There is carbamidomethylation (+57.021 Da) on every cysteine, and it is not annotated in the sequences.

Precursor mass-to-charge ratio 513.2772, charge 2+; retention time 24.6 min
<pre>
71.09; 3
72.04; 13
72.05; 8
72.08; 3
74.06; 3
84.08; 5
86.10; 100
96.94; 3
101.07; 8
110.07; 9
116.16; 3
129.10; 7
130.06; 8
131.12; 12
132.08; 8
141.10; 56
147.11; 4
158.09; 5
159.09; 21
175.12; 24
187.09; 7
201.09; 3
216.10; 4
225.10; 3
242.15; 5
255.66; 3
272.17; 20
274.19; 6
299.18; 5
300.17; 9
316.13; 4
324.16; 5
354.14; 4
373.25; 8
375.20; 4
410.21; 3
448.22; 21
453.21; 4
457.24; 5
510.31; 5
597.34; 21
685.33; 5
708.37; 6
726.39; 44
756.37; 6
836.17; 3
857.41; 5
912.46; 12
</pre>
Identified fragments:
86.10  imm(L/I)
726.39  y6+
175.12  y1+
448.22  y7-NH3++
159.09  imm(W)
597.34  y5+
272.17  a2+
912.46  y7+
300.17  b2+
110.07  imm(H)
373.25  y3+
274.19  y2+
708.37  y6-H2O+
299.18  y5++
510.31  y4+
324.16  internal SHV
158.09  y1-NH3+
316.13  internal WE
453.21  internal ESHV
354.14  internal ESH
255.66  y4++
225.10  internal SH
72.08  imm(V)
Leading candidate: IWESHVVR [0.99]
Modifications: none | Chemical formula: C47H72N14O12 | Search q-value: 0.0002 | Source protein: 3-isopropylmalate dehydratase large subunit (leuC, A0A0K2GK01) | Position in protein: 10-17 | Protein's organism: Nitrospira moscoviensis | Residues whose order the peaks leave open: none

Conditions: This sample is of Nitrospira moscoviensis origin. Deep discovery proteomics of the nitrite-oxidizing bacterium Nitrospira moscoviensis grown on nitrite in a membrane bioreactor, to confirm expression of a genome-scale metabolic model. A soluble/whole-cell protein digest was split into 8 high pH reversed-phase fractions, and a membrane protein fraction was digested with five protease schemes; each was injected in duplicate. Digestion protease: trypsin. Instrument used: Q Exactive.